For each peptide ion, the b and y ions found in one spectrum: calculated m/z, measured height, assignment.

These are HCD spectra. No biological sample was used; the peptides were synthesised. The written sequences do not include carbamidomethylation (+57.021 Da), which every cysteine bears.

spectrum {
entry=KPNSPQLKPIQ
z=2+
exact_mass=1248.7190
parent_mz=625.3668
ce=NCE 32
147.076  0.513 <y1>
226.155  0.146 <b2>
260.160  0.139 <y2>
326.674  0.015 <b6++>
340.198  0.094 <b3>
357.213  0.893 <y3>
383.216  0.008 <b7++>
412.255  0.032 <y7++>
427.230  0.159 <b4>
447.264  0.026 <b8++>
485.308  0.212 <y4>
495.790  0.306 <b9++>
552.332  0.402 <b10++>
561.319  0.213 <y10++>
598.392  0.052 <y5>
652.341  0.148 <b6>
726.451  0.014 <y6>
765.425  0.634 <b7>
823.504  0.249 <y7>
893.520  1.000 <b8>
910.536  0.119 <y8>
990.573  0.016 <b9>
1024.579  0.115 <y9>
1103.657  0.082 <b10>
1121.631  0.180 <y10>
}

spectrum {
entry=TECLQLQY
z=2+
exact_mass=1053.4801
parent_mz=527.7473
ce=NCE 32
182.081  1.000 <y1>
231.098  0.279 <b2>
310.140  0.205 <y2>
391.128  0.666 <b3>
423.224  0.109 <y3>
504.212  0.457 <b4>
632.271  0.542 <b5>
745.355  0.163 <b6>
}

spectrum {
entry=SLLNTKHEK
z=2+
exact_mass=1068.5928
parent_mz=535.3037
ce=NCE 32
147.113  0.248 <y1>
201.123  1.000 <b2>
276.155  0.158 <y2>
314.207  0.124 <b3>
321.682  0.016 <y5++>
378.704  0.154 <y6++>
397.730  0.014 <b7++>
413.214  0.586 <y3>
428.250  0.031 <b4>
435.246  0.781 <y7++>
462.251  0.043 <b8++>
491.788  0.187 <y8++>
529.298  0.037 <b5>
541.309  0.129 <y4>
642.357  0.318 <y5>
657.393  0.011 <b6>
756.400  0.819 <y6>
794.452  0.010 <b7>
869.484  0.860 <y7>
923.495  0.096 <b8>
982.568  0.012 <y8>
}

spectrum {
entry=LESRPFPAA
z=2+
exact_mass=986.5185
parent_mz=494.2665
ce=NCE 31
161.092  0.020 <y2>
243.134  0.125 <b2>
258.145  0.230 <y3>
292.164  0.051 <b5++>
365.698  0.153 <b6++>
414.224  0.143 <b7++>
449.743  0.020 <b8++>
486.267  0.100 <b4>
583.320  0.072 <b5>
658.367  0.024 <y6>
730.388  1.000 <b6>
745.399  0.568 <y7>
874.442  0.267 <y8>
898.478  0.090 <b8>
}

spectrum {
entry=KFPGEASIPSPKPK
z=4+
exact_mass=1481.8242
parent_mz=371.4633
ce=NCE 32
147.113  0.149 <y1>
235.160  0.047 <y4++>
244.166  0.779 <y2>
256.166  0.010 <y7+++>
276.171  0.292 <b2>
278.676  0.028 <y5++>
327.203  0.761 <y6++>
372.261  0.210 <y3>
373.223  0.060 <b3>
383.745  0.033 <y7++>
430.245  0.265 <b4>
469.313  0.728 <y4>
556.345  0.384 <y5>
559.287  0.193 <b5>
630.325  0.019 <b6>
653.398  1.000 <y6>
717.357  0.032 <b7>
766.482  0.015 <y7>
853.514  0.011 <y8>
}

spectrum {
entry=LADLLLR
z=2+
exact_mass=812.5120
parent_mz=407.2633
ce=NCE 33
175.119  0.415 <y1>
185.128  0.168 <b2>
300.155  0.179 <b3>
401.287  0.231 <y3>
514.371  0.472 <y4>
629.398  1.000 <y5>
700.435  0.911 <y6>
}

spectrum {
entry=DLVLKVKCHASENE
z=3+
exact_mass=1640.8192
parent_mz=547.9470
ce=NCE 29
148.060  1.000 <y1>
229.118  0.785 <b2>
262.103  0.075 <y2>
328.187  0.346 <b3>
441.271  0.081 <b4>
547.313  0.586 <b9++>
582.832  0.122 <b10++>
601.285  0.107 <y10++>
626.348  0.154 <b11++>
657.827  0.254 <y11++>
690.869  0.444 <b12++>
707.361  0.565 <y12++>
747.890  0.659 <b13++>
}

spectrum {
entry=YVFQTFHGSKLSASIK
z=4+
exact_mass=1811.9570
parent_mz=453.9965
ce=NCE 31
147.113  0.451 <y1>
260.197  0.120 <y2>
263.139  0.240 <b2>
343.201  0.036 <y10+++>
347.229  0.110 <y3>
373.742  0.023 <y7++>
410.207  0.037 <b3>
418.266  0.073 <y4>
425.907  0.018 <y12+++>
445.769  0.100 <y9++>
490.735  0.029 <b8++>
505.298  0.385 <y5>
514.298  0.674 <y10++>
517.616  0.279 <y14+++>
556.291  0.079 <b15+++>
587.833  0.233 <y11++>
618.382  0.161 <y6>
638.356  1.000 <y12++>
698.356  0.017 <b12++>
702.386  0.322 <y13++>
746.477  0.042 <y7>
775.920  0.173 <y14++>
786.382  0.017 <b6>
833.509  0.055 <y8>
890.531  0.271 <y9>
1027.589  0.082 <y10>
}

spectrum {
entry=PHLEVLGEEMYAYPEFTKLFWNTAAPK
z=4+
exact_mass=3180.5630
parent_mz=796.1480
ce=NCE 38
147.113  0.198 <y1>
235.119  0.505 <b2>
244.166  1.000 <y2>
315.203  0.228 <y3>
348.203  0.146 <b3>
373.713  0.015 <b7++>
386.240  0.066 <y4>
438.235  0.044 <b8++>
477.246  0.375 <b4>
487.287  0.067 <y5>
502.756  0.085 <b9++>
524.285  0.009 <y9++>
550.628  0.024 <y14+++>
568.276  0.024 <b10++>
576.314  0.445 <b5>
588.332  0.028 <y10++>
601.330  0.125 <y6>
689.398  0.305 <b6>
712.390  0.048 <y12++>
746.420  0.203 <b7>
776.912  0.034 <y13++>
787.410  0.182 <y7>
825.438  0.173 <y14++>
875.462  0.267 <b8>
902.449  0.012 <y23+++>
906.970  0.038 <y15++>
934.478  0.204 <y8>
942.488  0.024 <y16++>
1004.505  0.502 <b9>
1024.020  0.010 <y17++>
1047.562  0.158 <y9>
1135.545  0.217 <b10>
1175.657  0.063 <y10>
1276.705  0.077 <y11>
1298.609  0.027 <b11>
1369.646  0.048 <b12>
1423.773  0.037 <y12>
1552.816  0.021 <y13>
1649.869  0.021 <y14>
}

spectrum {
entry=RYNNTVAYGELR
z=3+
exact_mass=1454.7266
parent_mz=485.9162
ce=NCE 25
175.119  0.027 <y1>
274.632  0.028 <b4++>
288.203  0.074 <y2>
319.169  0.074 <y5++>
320.172  0.030 <b2>
325.156  0.189 <b5++>
354.687  0.021 <y6++>
374.690  0.038 <b6++>
410.209  0.023 <b7++>
417.246  0.019 <y3>
434.215  0.055 <b3>
474.267  0.417 <y4>
548.258  0.151 <b4>
637.330  0.400 <y5>
649.305  0.463 <b5>
708.367  1.000 <y6>
748.374  0.211 <b6>
807.436  0.151 <y7>
819.411  0.156 <b7>
}

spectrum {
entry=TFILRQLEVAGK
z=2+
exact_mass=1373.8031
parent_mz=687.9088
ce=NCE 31
147.113  0.366 <y1>
204.134  0.942 <y2>
249.123  0.361 <b2>
275.171  0.797 <y3>
362.207  0.110 <b3>
374.240  0.352 <y4>
380.229  0.028 <b6++>
436.771  0.026 <b7++>
501.293  0.204 <b8++>
503.282  0.125 <y5>
507.309  0.034 <y9++>
550.827  0.069 <b9++>
563.851  0.123 <y10++>
586.345  0.019 <b10++>
616.366  0.032 <y6>
631.393  0.102 <b5>
637.385  0.046 <y11++>
744.425  0.041 <y7>
759.451  0.078 <b6>
872.535  0.183 <b7>
900.526  0.101 <y8>
1001.578  1.000 <b8>
1013.610  0.117 <y9>
1100.646  0.590 <b9>
1126.694  0.133 <y10>
1171.683  0.674 <b10>
1228.705  0.339 <b11>
}

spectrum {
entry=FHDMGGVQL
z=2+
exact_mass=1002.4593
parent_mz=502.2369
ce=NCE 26
132.102  0.367 <y1>
260.160  0.235 <y2>
285.135  0.078 <b2>
372.660  0.119 <b7++>
400.162  0.057 <b3>
531.202  0.055 <b4>
588.224  0.054 <b5>
645.245  0.770 <b6>
744.313  1.000 <b7>
872.372  0.432 <b8>
}

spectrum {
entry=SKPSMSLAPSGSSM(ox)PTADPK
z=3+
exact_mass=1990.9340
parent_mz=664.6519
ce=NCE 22
147.113  0.016 <y1>
216.134  0.015 <b2>
244.166  0.415 <y2>
314.669  0.022 <y6++>
359.193  0.037 <y3>
366.191  0.061 <b7++>
401.710  0.109 <b8++>
430.230  0.013 <y4>
431.702  0.016 <y8++>
450.236  0.036 <b9++>
475.218  0.013 <y9++>
493.752  0.019 <b10++>
503.729  0.024 <y10++>
522.263  0.025 <b11++>
565.779  0.028 <b12++>
595.772  1.000 <y12++>
609.295  0.027 <b13++>
618.292  0.058 <b6>
628.330  0.250 <y6>
631.290  0.129 <y13++>
682.813  0.058 <b14++>
731.376  0.152 <b7>
775.365  0.062 <y7>
802.413  0.562 <b8>
817.382  0.018 <b17++>
862.398  0.044 <y8>
874.895  0.141 <b18++>
949.430  0.040 <y9>
1006.451  0.055 <y10>
1043.519  0.017 <b11>
1093.483  0.043 <y11>
1190.536  0.124 <y12>
1364.618  0.021 <b14>
}

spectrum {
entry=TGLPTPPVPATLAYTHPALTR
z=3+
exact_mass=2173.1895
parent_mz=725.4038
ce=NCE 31
159.076  0.088 <b2>
175.119  0.061 <y1>
272.160  0.085 <b3>
279.174  0.021 <y5++>
347.703  0.042 <y6++>
369.213  0.023 <b4>
398.227  0.018 <y7++>
470.261  0.058 <b5>
557.341  0.192 <y5>
567.314  0.022 <b6>
622.343  0.023 <y11++>
694.399  0.034 <y6>
706.388  0.293 <y13++>
755.922  0.038 <y14++>
795.447  0.057 <y7>
804.449  0.116 <y15++>
852.975  1.000 <y16++>
903.499  0.055 <y17++>
952.025  0.056 <y18++>
958.510  0.050 <y8>
1029.548  0.048 <y9>
1142.632  0.025 <y10>
1411.769  0.098 <y13>
1607.890  0.029 <y15>
}